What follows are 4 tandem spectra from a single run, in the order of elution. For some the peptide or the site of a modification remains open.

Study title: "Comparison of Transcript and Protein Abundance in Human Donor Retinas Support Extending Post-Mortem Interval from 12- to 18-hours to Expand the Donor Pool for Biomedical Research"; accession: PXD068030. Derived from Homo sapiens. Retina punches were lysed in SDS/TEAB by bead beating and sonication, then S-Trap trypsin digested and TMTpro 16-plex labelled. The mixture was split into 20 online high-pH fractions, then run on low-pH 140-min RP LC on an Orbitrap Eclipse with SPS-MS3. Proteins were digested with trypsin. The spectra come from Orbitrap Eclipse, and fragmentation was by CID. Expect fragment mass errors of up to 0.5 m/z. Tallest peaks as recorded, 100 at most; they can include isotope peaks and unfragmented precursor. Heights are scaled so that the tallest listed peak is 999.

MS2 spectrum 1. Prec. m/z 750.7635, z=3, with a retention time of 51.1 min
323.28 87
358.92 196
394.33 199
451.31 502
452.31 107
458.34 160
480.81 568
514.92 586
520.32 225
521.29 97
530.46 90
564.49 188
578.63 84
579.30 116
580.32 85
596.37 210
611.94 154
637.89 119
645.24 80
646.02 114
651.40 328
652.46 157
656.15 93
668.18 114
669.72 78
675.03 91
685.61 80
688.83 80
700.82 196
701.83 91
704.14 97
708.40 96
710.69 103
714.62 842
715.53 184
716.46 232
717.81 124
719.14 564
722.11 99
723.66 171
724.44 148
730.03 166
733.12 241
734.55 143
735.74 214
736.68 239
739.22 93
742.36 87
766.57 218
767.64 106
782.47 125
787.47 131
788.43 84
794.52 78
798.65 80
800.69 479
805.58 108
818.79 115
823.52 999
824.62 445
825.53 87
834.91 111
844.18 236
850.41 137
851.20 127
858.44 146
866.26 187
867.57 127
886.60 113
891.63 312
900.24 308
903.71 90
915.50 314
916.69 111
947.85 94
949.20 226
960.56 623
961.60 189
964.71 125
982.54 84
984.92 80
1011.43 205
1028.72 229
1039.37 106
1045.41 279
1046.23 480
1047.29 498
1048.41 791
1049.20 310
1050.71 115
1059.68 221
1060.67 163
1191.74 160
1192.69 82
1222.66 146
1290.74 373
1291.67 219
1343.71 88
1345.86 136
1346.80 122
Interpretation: (tmtpro)-SQPVAQIYVHGDSLK(tmtpro)
Estimated probability: 0.99
Runners-up: none
Cleavages seen: 12 of 14
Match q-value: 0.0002
Stretches of unproven order: S1-Q2, P3-V4
Matched peaks: 451.31 [y1] | 452.31 [y1 M+1] | 480.81 [y6 2+] | 514.92 [b7 2+] | 520.32 [b2] | 521.29 [b2 M+1] | 530.46 [y7 2+] | 564.49 [y2] | 596.37 [b8 2+] | 611.94 [y8 2+] | 646.02 [b9 2+] | 651.40 [y3] | 652.46 [y3 M+1] | 714.62 [b10 2+] | 716.46 [b4] | 766.57 [y4] | 767.64 [y4 M+1] | 787.47 [b5] | 788.43 [b5 M+1] | 800.69 [b12 2+] | 823.52 [y5] | 824.62 [y5 M+1] | 844.18 [b13 2+] | 866.26 [y13 2+] | 891.63 [b14-H2O 2+] | 900.24 [b14 2+] | 915.50 [b6] | 916.69 [b6 M+1] | 960.56 [y6] | 961.60 [y6 M+1] | 1059.68 [y7] | 1060.67 [y7 M+1] | 1191.74 [b8] | 1192.69 [b8 M+1] | 1222.66 [y8] | 1290.74 [b9] | 1291.67 [b9 M+1]

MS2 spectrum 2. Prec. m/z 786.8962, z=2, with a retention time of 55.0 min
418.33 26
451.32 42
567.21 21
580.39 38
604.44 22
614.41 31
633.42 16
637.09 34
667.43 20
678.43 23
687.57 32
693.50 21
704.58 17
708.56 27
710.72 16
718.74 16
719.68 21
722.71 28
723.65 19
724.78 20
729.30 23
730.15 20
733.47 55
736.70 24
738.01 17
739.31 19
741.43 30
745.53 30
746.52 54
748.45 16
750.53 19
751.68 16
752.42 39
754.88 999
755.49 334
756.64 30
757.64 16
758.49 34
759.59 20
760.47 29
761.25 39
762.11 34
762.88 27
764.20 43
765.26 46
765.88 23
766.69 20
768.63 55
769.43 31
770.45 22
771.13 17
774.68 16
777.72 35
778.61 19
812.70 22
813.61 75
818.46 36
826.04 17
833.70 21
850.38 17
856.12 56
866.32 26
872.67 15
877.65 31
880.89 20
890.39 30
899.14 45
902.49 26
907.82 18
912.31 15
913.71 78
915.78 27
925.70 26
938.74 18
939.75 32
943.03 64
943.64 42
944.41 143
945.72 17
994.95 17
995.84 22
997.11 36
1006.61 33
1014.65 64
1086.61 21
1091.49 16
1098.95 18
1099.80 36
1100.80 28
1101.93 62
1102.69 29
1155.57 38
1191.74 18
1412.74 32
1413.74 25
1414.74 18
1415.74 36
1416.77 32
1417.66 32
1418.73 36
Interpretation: (tmtpro)-LTNFPEMM(ox)NR
Estimated probability: 0.45
Runners-up: (tmtpro)-LTNFPEM(ox)MNR (0.45)
Localization is not certain.
Matched peaks for the first candidate: 418.33 [b1] | 567.21 [y4] | 752.42 [a4] | 877.65 [b5] | 1006.61 [b6] | 1155.57 [y9]

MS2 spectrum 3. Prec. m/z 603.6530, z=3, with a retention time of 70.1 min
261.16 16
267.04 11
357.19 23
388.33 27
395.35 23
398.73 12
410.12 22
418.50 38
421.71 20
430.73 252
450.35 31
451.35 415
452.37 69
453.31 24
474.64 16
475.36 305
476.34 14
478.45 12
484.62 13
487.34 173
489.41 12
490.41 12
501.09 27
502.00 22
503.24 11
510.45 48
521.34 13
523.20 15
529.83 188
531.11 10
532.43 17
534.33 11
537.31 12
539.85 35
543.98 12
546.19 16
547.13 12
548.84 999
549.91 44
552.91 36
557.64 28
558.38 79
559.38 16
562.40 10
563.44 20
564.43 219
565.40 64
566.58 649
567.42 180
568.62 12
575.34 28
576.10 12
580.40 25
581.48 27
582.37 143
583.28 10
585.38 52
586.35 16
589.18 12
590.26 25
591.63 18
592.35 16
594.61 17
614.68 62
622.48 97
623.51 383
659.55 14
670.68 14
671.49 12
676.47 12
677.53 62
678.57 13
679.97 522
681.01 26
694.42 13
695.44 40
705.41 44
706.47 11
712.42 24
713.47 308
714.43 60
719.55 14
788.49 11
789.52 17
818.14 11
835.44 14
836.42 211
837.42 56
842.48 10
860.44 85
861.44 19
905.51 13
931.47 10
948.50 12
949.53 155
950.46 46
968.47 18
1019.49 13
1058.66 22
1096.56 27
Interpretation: (tmtpro)-VDDAMLM(ox)FDK(tmtpro)
Estimated probability: 0.99
Runners-up: none
Cleavages seen: 6 of 9
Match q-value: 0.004
Stretches of unproven order: V1-A4
Matched peaks: 430.73 [y4 2+] | 451.35 [y1] | 452.37 [y1 M+1] | 475.36 [b6 2+] | 487.34 [y5 2+] | 539.85 [b7-H2O 2+] | 548.84 [b7 2+] | 552.91 [y6 2+] | 566.58 [y2] | 567.42 [y2 M+1] | 622.48 [b8 2+] | 679.97 [b9 2+] | 695.44 [y3-H2O] | 705.41 [b4] | 706.47 [b4 M+1] | 713.47 [y3] | 714.43 [y3 M+1] | 836.42 [b5] | 837.42 [b5 M+1] | 860.44 [y4] | 861.44 [y4 M+1] | 949.53 [b6] | 950.46 [b6 M+1] | 1096.56 [b7]

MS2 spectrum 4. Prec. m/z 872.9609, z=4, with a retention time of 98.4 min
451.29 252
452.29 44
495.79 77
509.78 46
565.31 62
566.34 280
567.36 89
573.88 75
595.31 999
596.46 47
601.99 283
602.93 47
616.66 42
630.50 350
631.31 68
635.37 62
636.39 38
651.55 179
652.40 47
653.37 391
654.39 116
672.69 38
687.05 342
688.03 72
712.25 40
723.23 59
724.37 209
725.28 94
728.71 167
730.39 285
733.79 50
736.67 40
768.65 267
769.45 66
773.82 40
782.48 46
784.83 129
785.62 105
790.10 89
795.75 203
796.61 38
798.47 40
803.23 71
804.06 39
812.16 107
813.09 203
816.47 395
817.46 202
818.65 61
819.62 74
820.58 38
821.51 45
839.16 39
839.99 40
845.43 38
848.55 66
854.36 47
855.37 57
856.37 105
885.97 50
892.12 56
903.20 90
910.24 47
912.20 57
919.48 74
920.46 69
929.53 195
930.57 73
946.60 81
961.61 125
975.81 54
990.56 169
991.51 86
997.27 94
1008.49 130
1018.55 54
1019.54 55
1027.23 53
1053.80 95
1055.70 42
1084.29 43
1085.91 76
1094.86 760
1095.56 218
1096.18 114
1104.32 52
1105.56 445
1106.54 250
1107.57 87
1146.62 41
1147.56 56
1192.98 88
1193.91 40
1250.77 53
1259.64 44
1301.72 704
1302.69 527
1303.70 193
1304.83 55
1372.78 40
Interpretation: (tmtpro)-AEWADIDPVPQNDGPNPVVQIIYSDK(tmtpro)
Estimated probability: 0.90
Runners-up: none
Cleavages seen: 9 of 25
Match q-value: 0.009
Stretches of unproven order: A1-I6, P10-I21
Matched peaks: 451.29 [y1] | 452.29 [y1 M+1] | 566.34 [y2] | 567.36 [y2 M+1] | 601.99 [b8 2+] | 653.37 [y3] | 654.39 [y3 M+1] | 798.47 [y4-H2O] | 816.47 [y4] | 817.46 [y4 M+1] | 929.53 [y5] | 930.57 [y5 M+1] | 946.60 [b15-H2O 2+] | 990.56 [b6] | 991.51 [b6 M+1] | 1094.86 [y17 2+] | 1105.56 [b7] | 1106.54 [b7 M+1] | 1192.98 [y19 2+] | 1301.72 [b9] | 1302.69 [b9 M+1]